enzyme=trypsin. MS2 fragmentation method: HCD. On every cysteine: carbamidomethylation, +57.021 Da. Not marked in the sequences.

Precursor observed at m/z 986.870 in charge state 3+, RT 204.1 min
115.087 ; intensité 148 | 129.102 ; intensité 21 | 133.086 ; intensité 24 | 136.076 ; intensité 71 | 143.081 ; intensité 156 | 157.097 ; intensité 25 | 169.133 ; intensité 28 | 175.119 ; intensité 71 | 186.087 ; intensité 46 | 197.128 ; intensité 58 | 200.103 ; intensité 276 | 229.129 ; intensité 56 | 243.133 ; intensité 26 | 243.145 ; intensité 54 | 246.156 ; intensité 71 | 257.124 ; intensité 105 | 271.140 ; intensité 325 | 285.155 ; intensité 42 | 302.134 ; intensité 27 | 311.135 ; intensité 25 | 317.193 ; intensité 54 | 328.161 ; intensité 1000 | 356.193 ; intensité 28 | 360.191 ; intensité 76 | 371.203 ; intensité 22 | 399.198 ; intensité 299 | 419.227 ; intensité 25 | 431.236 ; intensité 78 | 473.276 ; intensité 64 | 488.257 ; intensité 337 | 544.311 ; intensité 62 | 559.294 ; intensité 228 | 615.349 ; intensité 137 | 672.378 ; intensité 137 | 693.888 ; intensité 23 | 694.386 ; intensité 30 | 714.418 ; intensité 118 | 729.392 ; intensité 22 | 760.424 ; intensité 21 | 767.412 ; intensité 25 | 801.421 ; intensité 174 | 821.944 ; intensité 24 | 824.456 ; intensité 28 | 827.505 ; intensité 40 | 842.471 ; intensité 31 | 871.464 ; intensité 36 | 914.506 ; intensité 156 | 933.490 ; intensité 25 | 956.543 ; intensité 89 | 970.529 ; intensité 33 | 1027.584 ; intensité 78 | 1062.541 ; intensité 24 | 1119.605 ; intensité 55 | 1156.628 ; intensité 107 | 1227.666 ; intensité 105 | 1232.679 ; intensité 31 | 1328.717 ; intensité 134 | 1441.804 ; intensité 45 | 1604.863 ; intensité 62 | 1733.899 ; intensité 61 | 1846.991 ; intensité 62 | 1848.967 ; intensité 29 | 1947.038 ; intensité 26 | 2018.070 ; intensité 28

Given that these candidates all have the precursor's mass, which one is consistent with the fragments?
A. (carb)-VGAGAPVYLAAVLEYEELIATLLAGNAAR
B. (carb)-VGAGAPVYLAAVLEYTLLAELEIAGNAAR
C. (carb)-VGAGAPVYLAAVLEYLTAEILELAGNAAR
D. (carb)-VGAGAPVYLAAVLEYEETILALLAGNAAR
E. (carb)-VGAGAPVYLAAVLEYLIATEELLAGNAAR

C - (carb)-VGAGAPVYLAAVLEYLTAEILELAGNAAR.

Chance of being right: 99%
Identified fragments: 115.087 a1, 136.076 immonium Y, 143.081 b1, 169.133 int PV-CO, 175.119 y1, 186.087 int NA, 197.128 int PV, 200.103 b2, 229.129 y2-NH3, 243.133 int LE, 243.145 a3, 246.156 y2, 257.124 int NAA, 271.140 b3, 302.134 int TAE, 317.193 y3, 328.161 b4, 356.193 int LAGN, 360.191 int PVY, 371.203 a5, 399.198 b5, 419.227 int YLAA, 431.236 y4, 473.276 int PVYL, 488.257 y5, 544.311 int PVYLA, 559.294 y6, 615.349 int PVYLAA, 672.378 y7, 801.421 y8, 871.464 b9, 914.506 y9, 1027.584 y10, 1156.628 y11, 1227.666 y12, 1328.717 y13, 1441.804 y14, 1604.863 y15, 1733.899 y16, 1846.991 y17